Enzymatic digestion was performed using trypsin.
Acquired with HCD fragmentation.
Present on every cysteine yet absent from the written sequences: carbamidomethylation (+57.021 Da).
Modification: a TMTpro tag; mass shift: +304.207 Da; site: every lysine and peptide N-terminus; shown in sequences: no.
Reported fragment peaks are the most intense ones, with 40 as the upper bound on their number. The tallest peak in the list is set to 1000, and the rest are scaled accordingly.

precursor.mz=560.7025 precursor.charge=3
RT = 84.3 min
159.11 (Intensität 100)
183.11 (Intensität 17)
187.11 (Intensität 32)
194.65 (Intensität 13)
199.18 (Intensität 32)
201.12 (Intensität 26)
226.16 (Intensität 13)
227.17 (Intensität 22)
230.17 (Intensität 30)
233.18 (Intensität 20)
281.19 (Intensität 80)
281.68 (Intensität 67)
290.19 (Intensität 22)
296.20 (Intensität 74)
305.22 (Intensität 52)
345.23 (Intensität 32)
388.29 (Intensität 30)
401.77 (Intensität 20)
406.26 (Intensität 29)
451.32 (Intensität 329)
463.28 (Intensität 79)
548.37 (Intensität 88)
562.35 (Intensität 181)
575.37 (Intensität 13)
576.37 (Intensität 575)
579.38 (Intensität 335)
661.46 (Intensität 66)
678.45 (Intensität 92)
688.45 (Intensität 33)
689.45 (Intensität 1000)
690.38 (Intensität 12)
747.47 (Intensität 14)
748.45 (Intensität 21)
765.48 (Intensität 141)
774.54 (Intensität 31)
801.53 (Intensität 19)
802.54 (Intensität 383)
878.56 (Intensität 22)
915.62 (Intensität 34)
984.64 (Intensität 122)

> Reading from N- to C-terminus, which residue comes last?
K, lysine.

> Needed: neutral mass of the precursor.
Applying (m/z − 1.00728) × 3 yields 1679.086 Da.

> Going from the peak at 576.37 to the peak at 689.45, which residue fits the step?
Taking the difference yields 113.08, in agreement with leucine or isoleucine (L/I), residue mass 113.08.

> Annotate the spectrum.
int(SV-CO) = 159.11 | int(LS-H2O) = 183.11 | int(SV) = 187.11 | int(LL-CO) = 199.18 | int(LS) = 201.12 | y1++ = 226.16 | int(LL) = 227.17 | y2-NH3++ = 281.68 | y2++ = 290.19 | tag ion = 305.22 | b1+ = 406.26 | y1+ = 451.32 | b2+ = 463.28 | a3+ = 548.37 | y2-NH3+ = 562.35 | b3+ = 576.37 | y2+ = 579.38 | a4+ = 661.46 | y3+ = 678.45 | b4+ = 689.45 | y4-H2O+ = 747.47 | y4-NH3+ = 748.45 | y4+ = 765.48 | a5+ = 774.54 | b5+ = 802.54 | y5+ = 878.56 | b6+ = 915.62 | b7-H2O+ = 984.64

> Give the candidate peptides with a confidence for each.
TGLLLLSVQK (0.99)

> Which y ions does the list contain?
y1, y2, y3, y4 and y5.

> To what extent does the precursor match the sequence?
Expected m/z 560.7020; deviation +0.9 ppm.